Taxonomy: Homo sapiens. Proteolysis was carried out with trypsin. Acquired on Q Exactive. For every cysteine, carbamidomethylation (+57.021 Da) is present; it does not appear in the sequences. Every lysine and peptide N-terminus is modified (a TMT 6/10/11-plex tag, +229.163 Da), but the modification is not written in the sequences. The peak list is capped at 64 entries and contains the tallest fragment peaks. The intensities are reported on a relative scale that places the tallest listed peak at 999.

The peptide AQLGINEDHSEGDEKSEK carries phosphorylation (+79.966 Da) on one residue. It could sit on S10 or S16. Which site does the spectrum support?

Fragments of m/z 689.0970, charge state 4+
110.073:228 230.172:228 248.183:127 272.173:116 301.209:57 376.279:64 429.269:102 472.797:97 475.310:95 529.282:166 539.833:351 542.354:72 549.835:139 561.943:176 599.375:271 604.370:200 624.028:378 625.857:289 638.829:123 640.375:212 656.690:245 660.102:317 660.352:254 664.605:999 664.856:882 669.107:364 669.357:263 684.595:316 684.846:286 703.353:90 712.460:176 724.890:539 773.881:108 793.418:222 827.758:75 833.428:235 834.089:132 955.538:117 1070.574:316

The modification resides on S10; written in full, AQLGINEDHS[Phospho]EGDEKSEK. S10 accounts for y4++ at 475.310, y5++ at 539.833 and y7++ at 625.857, which S16 cannot do.

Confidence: 99%
Identified fragments: {"664.61": "prec-H3PO4++++", "664.86": "prec-H3PO4++++ isotope", "724.89": "y9-H3PO4++", "539.83": "y5++", "1070.57": "b8", "684.60": "prec-H2O++++", "625.86": "y7++", "684.85": "prec-NH3++++", "599.38": "b4", "110.07": "H immonium", "230.17": "whole tag", "793.42": "y10-H3PO4++", "561.94": "y10+++", "712.46": "b5", "638.83": "b10-H3PO4++", "773.88": "y9++", "429.27": "b2", "475.31": "y4++", "703.35": "b11-H3PO4++", "542.35": "b3", "376.28": "y1", "301.21": "b1"}